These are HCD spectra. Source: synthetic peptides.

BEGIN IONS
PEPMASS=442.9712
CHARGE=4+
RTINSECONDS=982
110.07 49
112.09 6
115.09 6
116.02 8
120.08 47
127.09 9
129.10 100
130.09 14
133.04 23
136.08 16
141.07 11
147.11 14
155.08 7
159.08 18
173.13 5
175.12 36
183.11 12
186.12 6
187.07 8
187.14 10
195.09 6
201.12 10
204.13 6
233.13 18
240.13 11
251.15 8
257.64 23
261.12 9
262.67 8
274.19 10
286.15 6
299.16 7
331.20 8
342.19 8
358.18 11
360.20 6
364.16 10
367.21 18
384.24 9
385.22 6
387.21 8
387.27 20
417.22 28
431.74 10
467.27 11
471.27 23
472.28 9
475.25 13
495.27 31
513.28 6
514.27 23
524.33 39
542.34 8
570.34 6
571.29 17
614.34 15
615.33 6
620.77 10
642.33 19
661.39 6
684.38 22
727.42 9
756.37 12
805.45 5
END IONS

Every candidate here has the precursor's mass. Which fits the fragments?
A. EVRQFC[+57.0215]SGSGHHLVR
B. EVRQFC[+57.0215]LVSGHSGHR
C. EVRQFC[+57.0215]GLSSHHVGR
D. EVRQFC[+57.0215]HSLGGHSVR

EVRQFC[+57.0215]SGSGHHLVR (A). Series b and y, matched ions: 12 for A, 4 for B, 4 for C and 5 for D.

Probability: 99%
Annotated peaks: 110.07 -> Imm-H, 112.09 -> Imm-R-NH3, 120.08 -> Imm-F, 133.04 -> Imm-C(cam), 175.12 -> y1, 201.12 -> a2, 262.67 -> y4++, 274.19 -> y2, 331.20 -> y5++, 367.21 -> b3-H2O, 384.24 -> internal VRQ, 385.22 -> b3, 387.27 -> y3, 431.74 -> y8++, 475.25 -> y9++, 495.27 -> b4-H2O, 513.28 -> b4, 524.33 -> y4, 642.33 -> b5-H2O, 661.39 -> y5, 805.45 -> y7